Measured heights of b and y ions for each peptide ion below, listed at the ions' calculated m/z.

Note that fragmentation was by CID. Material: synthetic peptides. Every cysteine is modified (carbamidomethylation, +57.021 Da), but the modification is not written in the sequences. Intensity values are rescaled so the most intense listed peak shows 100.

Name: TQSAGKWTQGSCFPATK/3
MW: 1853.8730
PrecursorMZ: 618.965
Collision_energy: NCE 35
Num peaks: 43
230.114 11 b2
248.160 1 y2
282.163 1 y5²⁺
287.153 1 b6²⁺
317.146 1 b3
319.198 1 y3
362.178 1 y6²⁺
380.193 1 b7²⁺
388.183 1 b4
405.694 1 y7²⁺
416.250 3 y4
430.717 1 b8²⁺
434.205 1 y8²⁺
445.204 1 b5
494.746 2 b9²⁺
498.234 1 y9²⁺
523.257 1 b10²⁺
548.758 1 y10²⁺
563.319 2 y5
566.773 1 b11²⁺
573.299 1 b6
641.798 1 y11²⁺
646.788 1 b12²⁺
705.845 1 y12²⁺
720.322 1 b13²⁺
723.349 3 y6
734.356 8 y13²⁺
759.378 1 b7
768.849 1 b14²⁺
769.875 14 y14²⁺
804.367 15 b15²⁺
810.381 2 y7
813.391 100 y15²⁺
854.891 2 b16²⁺
860.426 2 b8
867.403 7 y8
988.485 1 b9
995.461 1 y9
1045.506 1 b10
1096.509 1 y10
1132.538 1 b11
1282.589 1 y11
1292.569 1 b12

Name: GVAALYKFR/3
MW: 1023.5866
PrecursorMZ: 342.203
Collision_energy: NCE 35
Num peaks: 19
157.097 7 b2
161.597 1 y2²⁺
175.119 1 y1
225.645 1 y3²⁺
228.134 1 b3
299.171 1 b4
307.176 1 y4²⁺
322.187 1 y2
352.211 1 b7²⁺
363.719 1 y5²⁺
399.237 2 y6²⁺
412.255 4 b5
425.745 1 b8²⁺
434.756 100 y7²⁺
450.282 1 y3
484.290 1 y8²⁺
575.319 1 b6
613.346 1 y4
726.430 1 y5

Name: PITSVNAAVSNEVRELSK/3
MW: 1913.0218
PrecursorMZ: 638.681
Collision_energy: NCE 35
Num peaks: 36
211.144 2 b2
234.145 1 y2
312.192 1 b3
347.229 1 y3
366.224 1 y6²⁺
399.224 1 b4
476.271 1 y4
487.767 1 y8²⁺
498.292 1 b5
531.283 1 y9²⁺
580.817 1 y10²⁺
616.336 2 y11²⁺
651.854 1 y12²⁺
683.372 1 b7
708.876 4 y13²⁺
719.886 1 b14²⁺
731.441 1 y6
754.409 1 b8
758.410 2 y14²⁺
784.407 1 b15²⁺
801.926 11 y15²⁺
840.949 1 b16²⁺
852.450 100 y16²⁺
860.484 1 y7
884.465 1 b17²⁺
908.992 9 y17²⁺
940.510 1 b10
974.527 1 y8
1054.553 1 b11
1061.559 1 y9
1160.627 1 y10
1183.595 1 b12
1231.664 1 y11
1282.664 1 b13
1302.701 1 y12
1416.744 1 y13

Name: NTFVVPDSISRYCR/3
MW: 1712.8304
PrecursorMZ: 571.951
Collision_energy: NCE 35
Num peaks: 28
168.078 1 y2²⁺
175.119 3 y1
216.098 15 b2
249.610 2 y3²⁺
335.150 2 y2
363.166 17 b3
371.177 5 y5²⁺
462.235 15 b4
471.235 13 y7²⁺
498.213 4 y3
528.748 14 y8²⁺
561.303 8 b5
577.275 22 y9²⁺
608.820 1 b11²⁺
626.809 57 y10²⁺
654.314 1 y4
676.343 75 y11²⁺
690.351 2 b12²⁺
741.346 6 y5
749.877 100 y12²⁺
770.367 3 b13²⁺
773.383 4 b7
800.401 4 y13²⁺
854.430 1 y6
860.415 6 b8
941.462 1 y7
973.499 3 b9
1056.489 1 y8

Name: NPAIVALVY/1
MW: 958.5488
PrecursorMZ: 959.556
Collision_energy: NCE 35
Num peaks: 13
281.150 1 y2
283.140 1 b3
394.234 1 y3
396.224 1 b4
465.271 1 y4
495.293 4 b5
564.339 1 y5
566.330 11 b6
677.423 1 y6
679.414 33 b7
748.460 1 y7
778.482 100 b8
845.513 1 y8

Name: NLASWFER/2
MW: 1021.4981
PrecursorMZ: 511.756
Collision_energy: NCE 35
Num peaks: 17
175.119 2 y1
228.134 33 b2
299.171 17 b3
304.162 4 y2
319.158 1 y4²⁺
362.674 1 y5²⁺
386.203 6 b4
398.193 3 y6²⁺
451.230 10 y3
454.735 3 y7²⁺
572.283 2 b5
637.309 14 y4
719.351 2 b6
724.341 50 y5
795.378 100 y6
848.394 2 b7
908.462 1 y7

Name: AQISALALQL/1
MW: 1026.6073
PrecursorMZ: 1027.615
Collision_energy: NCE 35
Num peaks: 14
313.187 1 b3
373.245 1 y3
400.219 1 b4
444.282 1 y4
471.256 2 b5
557.366 4 y5
584.340 15 b6
628.403 2 y6
655.377 46 b7
715.435 3 y7
768.461 100 b8
828.519 3 y8
896.520 69 b9
956.578 1 y9

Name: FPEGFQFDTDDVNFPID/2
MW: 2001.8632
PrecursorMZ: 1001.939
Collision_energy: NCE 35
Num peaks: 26
344.182 43 y3
374.171 1 b3
431.193 1 b4
491.250 14 y4
578.261 1 b5
605.293 10 y5
704.361 2 y6
706.320 3 b6
819.388 2 y7
853.388 11 b7
934.415 4 y8
968.415 7 b8
1035.463 2 y9
1069.463 3 b9
1150.490 3 y10
1184.490 3 b10
1297.558 3 y11
1299.516 5 b11
1398.585 26 b12
1425.617 1 y12
1512.628 19 b13
1572.685 1 y13
1629.707 1 y14
1659.696 100 b14
1756.749 1 b15
1758.749 1 y15

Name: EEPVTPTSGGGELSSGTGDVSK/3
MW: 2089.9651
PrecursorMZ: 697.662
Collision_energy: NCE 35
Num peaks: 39
224.624 1 y4²⁺
234.145 5 y2
253.134 1 y5²⁺
259.092 10 b2
303.658 1 y6²⁺
333.213 4 y3
356.145 1 b3
375.685 1 y8²⁺
419.201 11 y9²⁺
448.240 8 y4
455.214 2 b4
475.743 15 y10²⁺
505.262 22 y5
540.264 7 y11²⁺
556.261 7 b5
568.775 4 y12²⁺
597.286 5 y13²⁺
606.309 40 y6
625.797 4 y14²⁺
653.314 43 b6
663.331 84 y7
669.313 4 y15²⁺
719.836 7 y16²⁺
750.363 83 y8
754.362 1 b7
768.363 93 y17²⁺
837.395 100 y9
841.394 1 b8
868.421 2 y19²⁺
916.947 49 y20²⁺
950.479 17 y10
955.437 4 b10
1012.458 2 b11
1079.521 2 y11
1136.543 1 y12
1141.501 4 b12
1193.564 2 y13
1254.585 1 b13
1341.617 1 b14

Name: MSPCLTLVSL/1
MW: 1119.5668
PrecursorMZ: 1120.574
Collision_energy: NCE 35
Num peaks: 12
318.202 1 y3
476.163 1 b4
532.334 1 y5
589.247 2 b5
645.418 1 y6
690.295 4 b6
803.379 15 b7
805.449 1 y7
902.447 100 b8
902.502 100 y8
989.479 14 b9
989.534 14 y9

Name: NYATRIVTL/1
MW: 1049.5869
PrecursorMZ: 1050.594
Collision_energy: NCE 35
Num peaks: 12
332.218 4 y3
349.151 11 b3
445.302 4 y4
450.198 10 b4
601.403 8 y5
606.299 69 b5
702.451 38 y6
719.383 27 b6
773.488 25 y7
818.452 33 b7
919.500 100 b8
936.551 23 y8

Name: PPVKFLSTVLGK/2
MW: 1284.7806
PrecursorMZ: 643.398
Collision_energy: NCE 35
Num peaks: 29
195.113 2 b2
204.134 14 y2
294.181 16 b3
317.218 23 y3
359.229 1 y7²⁺
385.234 1 b7²⁺
416.287 5 y4
422.276 23 b4
432.763 1 y8²⁺
485.292 4 b9²⁺
496.811 11 y9²⁺
517.334 7 y5
541.834 3 b10²⁺
546.345 7 y10²⁺
569.345 5 b5
570.345 2 b11²⁺
594.871 100 y11²⁺
604.366 18 y6
682.429 10 b6
717.451 20 y7
769.461 4 b7
864.519 52 y8
870.508 7 b8
969.577 29 b9
992.614 27 y9
1082.661 52 b10
1091.682 16 y10
1139.682 14 b11
1188.735 11 y11